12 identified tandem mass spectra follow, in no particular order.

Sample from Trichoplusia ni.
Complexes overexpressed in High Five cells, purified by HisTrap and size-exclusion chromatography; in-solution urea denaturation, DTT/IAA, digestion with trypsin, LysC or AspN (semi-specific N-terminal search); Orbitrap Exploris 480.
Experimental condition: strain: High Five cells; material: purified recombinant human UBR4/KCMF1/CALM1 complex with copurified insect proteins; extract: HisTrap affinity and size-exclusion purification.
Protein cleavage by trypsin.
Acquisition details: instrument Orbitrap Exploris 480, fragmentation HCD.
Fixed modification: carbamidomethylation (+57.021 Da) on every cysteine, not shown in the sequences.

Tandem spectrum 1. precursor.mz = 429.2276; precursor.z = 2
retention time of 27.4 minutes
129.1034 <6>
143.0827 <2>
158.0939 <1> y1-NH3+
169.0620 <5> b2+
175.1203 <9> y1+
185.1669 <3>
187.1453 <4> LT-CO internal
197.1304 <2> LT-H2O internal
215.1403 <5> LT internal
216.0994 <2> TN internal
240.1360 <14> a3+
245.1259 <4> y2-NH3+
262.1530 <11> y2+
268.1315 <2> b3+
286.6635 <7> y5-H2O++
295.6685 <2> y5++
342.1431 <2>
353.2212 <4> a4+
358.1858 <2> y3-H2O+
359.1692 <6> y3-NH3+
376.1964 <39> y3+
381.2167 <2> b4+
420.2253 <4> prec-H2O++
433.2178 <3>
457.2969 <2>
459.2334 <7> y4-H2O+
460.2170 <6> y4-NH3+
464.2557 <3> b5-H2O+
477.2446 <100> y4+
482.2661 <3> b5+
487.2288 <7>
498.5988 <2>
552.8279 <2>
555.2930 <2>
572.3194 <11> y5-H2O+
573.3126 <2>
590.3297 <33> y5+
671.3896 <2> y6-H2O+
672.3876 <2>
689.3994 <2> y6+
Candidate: (pyro)-QGVLTNSR
Probability: 0.99
Modifications: cyclisation to pyroglutamate on the N-terminus; Matched intensity: 89%; Bonds covered: 6 of 7; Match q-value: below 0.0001

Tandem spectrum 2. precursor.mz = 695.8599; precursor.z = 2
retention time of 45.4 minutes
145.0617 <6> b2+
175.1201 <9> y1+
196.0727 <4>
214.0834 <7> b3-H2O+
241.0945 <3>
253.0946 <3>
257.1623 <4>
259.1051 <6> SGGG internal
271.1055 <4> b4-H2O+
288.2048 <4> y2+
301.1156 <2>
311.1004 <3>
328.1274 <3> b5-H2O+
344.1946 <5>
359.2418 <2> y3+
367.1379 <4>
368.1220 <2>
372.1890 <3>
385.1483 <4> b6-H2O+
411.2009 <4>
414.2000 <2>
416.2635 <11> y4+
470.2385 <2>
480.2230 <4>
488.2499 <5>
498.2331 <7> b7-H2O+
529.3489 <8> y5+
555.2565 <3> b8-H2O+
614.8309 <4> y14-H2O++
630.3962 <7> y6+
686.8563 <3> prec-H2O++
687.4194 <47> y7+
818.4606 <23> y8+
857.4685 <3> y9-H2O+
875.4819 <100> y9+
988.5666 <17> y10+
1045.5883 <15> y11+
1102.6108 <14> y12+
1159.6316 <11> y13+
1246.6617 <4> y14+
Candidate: GSSGGGLGMGTLGALR
Probability: 0.99
Modifications: none; Matched intensity: 86%; Bonds covered: 14 of 15; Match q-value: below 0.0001

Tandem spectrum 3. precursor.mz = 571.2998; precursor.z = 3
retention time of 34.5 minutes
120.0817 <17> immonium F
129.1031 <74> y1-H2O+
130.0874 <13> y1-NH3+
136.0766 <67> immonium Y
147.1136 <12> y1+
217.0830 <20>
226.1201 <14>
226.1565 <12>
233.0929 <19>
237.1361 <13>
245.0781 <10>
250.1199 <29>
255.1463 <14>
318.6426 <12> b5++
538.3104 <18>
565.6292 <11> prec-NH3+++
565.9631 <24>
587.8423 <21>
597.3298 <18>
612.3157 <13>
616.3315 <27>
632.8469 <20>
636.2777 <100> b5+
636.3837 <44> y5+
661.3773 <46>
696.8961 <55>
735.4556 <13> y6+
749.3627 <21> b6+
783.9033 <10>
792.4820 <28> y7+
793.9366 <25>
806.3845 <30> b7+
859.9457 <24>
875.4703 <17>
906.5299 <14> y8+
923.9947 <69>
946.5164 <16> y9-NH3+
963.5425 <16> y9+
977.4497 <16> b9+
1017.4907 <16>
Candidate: SRNYDLGNGVVRFSK
Probability: 0.99
Modifications: none; Matched intensity: 49%; Bonds covered: 7 of 14; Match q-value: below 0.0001

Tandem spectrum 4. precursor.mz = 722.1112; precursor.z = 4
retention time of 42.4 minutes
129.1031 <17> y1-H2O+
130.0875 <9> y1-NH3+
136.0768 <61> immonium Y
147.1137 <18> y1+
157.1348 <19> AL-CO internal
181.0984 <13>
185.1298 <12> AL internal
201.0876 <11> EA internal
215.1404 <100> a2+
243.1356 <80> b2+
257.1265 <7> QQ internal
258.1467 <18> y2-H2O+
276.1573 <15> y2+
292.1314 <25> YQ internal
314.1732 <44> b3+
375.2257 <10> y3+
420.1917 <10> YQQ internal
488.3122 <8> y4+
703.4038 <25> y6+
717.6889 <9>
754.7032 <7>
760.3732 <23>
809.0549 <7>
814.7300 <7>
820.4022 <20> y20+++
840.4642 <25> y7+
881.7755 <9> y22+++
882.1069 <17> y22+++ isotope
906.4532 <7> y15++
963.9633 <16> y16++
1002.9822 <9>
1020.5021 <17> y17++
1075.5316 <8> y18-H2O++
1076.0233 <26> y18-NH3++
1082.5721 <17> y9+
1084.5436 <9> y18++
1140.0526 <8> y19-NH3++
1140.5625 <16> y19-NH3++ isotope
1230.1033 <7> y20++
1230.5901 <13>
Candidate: LEALYQQLDDKDEEINQHSQLVEK
Probability: 0.99
Modifications: none; Matched intensity: 89%; Bonds covered: 14 of 23; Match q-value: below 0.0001

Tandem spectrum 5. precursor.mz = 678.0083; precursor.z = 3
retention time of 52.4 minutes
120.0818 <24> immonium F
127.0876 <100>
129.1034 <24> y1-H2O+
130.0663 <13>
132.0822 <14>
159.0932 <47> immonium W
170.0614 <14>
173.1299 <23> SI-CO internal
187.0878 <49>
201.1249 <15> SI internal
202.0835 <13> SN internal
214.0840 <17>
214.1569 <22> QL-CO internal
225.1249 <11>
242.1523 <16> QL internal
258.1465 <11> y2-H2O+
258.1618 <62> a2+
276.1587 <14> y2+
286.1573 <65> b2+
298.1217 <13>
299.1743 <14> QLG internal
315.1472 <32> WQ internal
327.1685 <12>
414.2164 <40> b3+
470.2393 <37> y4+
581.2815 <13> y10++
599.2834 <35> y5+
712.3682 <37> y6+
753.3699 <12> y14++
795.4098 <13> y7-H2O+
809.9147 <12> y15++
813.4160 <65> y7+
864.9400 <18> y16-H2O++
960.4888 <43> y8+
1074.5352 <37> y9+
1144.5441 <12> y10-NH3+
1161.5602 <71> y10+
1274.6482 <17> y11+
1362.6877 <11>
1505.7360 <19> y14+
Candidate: VWQLGSSISNFTLEGHEK
Probability: 0.99
Modifications: none; Matched intensity: 77%; Bonds covered: 12 of 17; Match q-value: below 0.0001

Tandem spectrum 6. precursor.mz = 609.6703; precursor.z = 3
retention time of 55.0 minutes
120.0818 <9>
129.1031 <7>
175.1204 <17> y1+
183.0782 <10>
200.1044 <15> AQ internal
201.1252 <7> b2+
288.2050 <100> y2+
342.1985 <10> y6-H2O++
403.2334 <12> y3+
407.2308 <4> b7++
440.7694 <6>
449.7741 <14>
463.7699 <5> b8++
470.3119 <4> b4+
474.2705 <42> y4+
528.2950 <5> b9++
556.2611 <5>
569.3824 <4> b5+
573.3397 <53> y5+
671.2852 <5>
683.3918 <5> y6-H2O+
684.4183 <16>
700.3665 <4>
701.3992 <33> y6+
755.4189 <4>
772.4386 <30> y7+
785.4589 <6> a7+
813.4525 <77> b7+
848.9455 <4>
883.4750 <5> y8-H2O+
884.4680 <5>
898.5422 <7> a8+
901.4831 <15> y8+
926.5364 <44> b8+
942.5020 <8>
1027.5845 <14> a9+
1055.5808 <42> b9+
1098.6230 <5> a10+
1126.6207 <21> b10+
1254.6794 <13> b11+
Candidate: LSLRVDELEAQVADLR
Probability: 0.99
Modifications: none; Matched intensity: 86%; Bonds covered: 12 of 15; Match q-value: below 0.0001

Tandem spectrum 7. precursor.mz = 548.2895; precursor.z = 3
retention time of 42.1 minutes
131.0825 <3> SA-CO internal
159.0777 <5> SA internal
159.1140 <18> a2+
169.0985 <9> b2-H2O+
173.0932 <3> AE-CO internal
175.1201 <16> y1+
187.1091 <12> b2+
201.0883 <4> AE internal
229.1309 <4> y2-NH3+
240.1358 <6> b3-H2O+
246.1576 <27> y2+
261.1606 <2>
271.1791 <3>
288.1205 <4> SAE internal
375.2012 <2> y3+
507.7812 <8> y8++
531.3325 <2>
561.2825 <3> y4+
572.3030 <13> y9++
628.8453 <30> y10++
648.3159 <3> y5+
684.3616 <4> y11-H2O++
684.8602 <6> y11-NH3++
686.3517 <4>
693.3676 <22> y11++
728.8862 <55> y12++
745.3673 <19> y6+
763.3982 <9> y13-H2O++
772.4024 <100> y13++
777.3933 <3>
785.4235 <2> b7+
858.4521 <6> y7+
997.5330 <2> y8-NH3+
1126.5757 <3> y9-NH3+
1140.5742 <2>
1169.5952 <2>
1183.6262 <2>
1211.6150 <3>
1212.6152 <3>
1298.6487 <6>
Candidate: VSAELERLPSWEAR
Probability: 0.99
Modifications: none; Matched intensity: 92%; Bonds covered: 13 of 13; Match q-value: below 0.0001

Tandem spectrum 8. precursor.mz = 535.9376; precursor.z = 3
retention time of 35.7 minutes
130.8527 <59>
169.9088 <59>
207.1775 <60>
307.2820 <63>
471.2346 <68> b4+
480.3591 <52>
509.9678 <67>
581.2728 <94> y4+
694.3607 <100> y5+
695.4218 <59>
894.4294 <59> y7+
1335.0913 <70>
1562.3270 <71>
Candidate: ERGQLQEALENYR
Probability: 0.90
Modifications: none; Matched intensity: 36%; Bonds covered: 4 of 12; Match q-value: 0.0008

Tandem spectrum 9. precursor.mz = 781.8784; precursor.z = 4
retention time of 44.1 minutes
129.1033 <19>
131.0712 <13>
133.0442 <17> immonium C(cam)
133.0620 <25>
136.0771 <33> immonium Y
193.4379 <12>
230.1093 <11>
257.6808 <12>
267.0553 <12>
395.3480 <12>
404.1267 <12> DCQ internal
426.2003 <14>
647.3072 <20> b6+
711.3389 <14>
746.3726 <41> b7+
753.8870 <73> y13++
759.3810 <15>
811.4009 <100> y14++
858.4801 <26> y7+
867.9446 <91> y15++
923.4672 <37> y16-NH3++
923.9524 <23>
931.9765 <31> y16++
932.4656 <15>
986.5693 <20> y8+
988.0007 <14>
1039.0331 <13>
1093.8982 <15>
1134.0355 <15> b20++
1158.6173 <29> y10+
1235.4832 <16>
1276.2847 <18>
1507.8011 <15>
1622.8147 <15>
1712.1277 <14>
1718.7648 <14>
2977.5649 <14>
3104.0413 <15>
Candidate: SSKNETVIDCQQIDGYQGDKDVNELLR
Probability: 0.90
Modifications: only the fixed ones; Matched intensity: 60%; Bonds covered: 9 of 26; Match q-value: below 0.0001

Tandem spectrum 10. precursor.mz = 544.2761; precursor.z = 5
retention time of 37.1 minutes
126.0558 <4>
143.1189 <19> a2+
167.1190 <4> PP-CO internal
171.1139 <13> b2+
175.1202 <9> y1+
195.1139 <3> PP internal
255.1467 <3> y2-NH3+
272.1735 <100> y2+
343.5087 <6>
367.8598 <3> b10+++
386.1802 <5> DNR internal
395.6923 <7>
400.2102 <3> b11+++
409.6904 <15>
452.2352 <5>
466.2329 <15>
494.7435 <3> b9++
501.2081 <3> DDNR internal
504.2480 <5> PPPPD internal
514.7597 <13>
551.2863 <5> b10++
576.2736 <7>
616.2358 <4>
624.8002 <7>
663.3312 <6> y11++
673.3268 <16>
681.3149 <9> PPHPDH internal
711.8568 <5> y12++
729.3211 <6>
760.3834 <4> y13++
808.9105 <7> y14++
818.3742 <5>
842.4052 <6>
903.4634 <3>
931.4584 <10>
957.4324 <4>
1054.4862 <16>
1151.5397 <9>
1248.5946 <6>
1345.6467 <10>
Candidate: VAPPHPDHHLPPPPDILDDNRDPR
Probability: 0.90
Modifications: none; Matched intensity: 55%; Bonds covered: 8 of 23; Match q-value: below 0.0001

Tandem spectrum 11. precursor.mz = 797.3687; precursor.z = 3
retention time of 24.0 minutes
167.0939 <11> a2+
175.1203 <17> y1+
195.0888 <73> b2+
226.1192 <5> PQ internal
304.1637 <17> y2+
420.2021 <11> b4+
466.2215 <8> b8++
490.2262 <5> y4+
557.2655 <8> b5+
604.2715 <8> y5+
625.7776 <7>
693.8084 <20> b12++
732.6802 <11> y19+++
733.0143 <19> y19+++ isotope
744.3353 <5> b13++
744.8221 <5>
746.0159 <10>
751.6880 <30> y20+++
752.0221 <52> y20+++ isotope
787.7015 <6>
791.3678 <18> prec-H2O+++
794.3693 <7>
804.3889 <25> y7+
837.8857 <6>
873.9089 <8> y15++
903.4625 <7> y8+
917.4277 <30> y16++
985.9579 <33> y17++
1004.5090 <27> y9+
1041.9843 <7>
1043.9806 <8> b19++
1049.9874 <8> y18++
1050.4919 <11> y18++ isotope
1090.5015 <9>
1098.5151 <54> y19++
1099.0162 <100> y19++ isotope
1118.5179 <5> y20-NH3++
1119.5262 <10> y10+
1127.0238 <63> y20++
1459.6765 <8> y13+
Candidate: HGPQHSMRPENDTVSLNGEER
Probability: 0.99
Modifications: none; Matched intensity: 93%; Bonds covered: 15 of 20; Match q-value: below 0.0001

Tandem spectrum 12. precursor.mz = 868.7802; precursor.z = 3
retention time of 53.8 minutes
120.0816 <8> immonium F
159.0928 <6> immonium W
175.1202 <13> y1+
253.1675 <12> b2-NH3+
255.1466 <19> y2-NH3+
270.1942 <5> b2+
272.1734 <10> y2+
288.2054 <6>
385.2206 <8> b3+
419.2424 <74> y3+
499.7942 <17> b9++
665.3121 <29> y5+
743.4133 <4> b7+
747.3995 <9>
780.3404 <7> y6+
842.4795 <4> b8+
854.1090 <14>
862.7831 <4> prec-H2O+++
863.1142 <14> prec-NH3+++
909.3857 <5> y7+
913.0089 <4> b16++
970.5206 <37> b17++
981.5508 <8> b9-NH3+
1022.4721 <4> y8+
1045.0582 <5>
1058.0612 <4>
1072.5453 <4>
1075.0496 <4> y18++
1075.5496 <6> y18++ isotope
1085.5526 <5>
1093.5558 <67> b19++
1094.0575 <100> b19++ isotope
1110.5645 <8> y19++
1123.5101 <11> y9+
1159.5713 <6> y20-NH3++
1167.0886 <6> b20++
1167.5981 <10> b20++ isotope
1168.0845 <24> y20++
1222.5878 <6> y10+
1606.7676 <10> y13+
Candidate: IRDASVTVRPTWVTIEDMDFPR
Probability: 0.99
Modifications: none; Matched intensity: 92%; Bonds covered: 15 of 21; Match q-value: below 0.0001